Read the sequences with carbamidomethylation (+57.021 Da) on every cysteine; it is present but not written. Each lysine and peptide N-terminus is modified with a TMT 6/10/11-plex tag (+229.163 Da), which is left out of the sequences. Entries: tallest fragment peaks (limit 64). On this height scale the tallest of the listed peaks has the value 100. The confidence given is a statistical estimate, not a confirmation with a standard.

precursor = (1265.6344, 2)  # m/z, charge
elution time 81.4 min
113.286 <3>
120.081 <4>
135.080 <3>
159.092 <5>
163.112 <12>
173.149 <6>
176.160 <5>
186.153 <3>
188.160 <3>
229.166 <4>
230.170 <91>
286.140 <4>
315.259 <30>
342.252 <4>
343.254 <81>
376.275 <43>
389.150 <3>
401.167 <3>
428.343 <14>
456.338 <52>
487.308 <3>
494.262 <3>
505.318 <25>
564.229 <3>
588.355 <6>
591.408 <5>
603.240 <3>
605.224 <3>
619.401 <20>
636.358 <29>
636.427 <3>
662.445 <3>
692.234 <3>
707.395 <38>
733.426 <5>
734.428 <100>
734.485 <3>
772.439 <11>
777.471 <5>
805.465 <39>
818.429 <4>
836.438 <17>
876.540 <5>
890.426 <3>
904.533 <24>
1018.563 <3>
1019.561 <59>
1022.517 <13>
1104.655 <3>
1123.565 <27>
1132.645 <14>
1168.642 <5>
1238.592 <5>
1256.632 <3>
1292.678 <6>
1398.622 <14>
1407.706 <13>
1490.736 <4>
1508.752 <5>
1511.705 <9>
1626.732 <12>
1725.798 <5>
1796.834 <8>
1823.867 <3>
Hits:
  LIYDAVDICDTWEAMEK - 0.99
Modified residues: only the fixed ones
Chemical formula: C107[13C]8H178N22[15N]2O35S2
Monoisotopic mass: 2529.2537 Da
Error: +0.2 ppm
Cleavages seen: 16 of 16
Protein match: Estradiol 17 beta-dehydrogenase 5 (Akr1c6, P70694)
Residues: 137-153
Protein's organism: Mus musculus
Precursor neutral mass: 2529.254 Da
Peak labels: immonium W (159.092); whole tag (230.170); int(DAV) (286.140); a1 (315.259); b1 (343.254); y1 (376.275); int(DIC) (389.150); int(DAVD) (401.167); a2 (428.343); b2 (456.338); y2-18 (487.308); y2 (505.318); a3 (591.408); b3 (619.401); y3 (636.358); y4 (707.395); b4 (734.428); a5 (777.471); b5 (805.465); y5-18 (818.429); y5 (836.438); a6 (876.540); b6 (904.533); b7 (1019.561); y6 (1022.517); a8 (1104.655); y7 (1123.565); b8 (1132.645); y8 (1238.592); precursor-18^2 (1256.632); b9 (1292.678); y9 (1398.622); b10 (1407.706); b11-18 (1490.736); b11 (1508.752); y10 (1511.705); y11 (1626.732); y12 (1725.798); y13 (1796.834); b13 (1823.867)

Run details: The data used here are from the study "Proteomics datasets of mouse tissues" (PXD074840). The sample was taken from Mus musculus. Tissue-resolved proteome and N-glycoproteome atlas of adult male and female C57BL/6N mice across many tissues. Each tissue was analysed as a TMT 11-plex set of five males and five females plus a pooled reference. Recorded for this sample: strain: C57BL/6N; sex: male and female mixed in TMT set. Digested with trypsin. Fragmentation was carried out by HCD, with Orbitrap Exploris 240 as the instrument.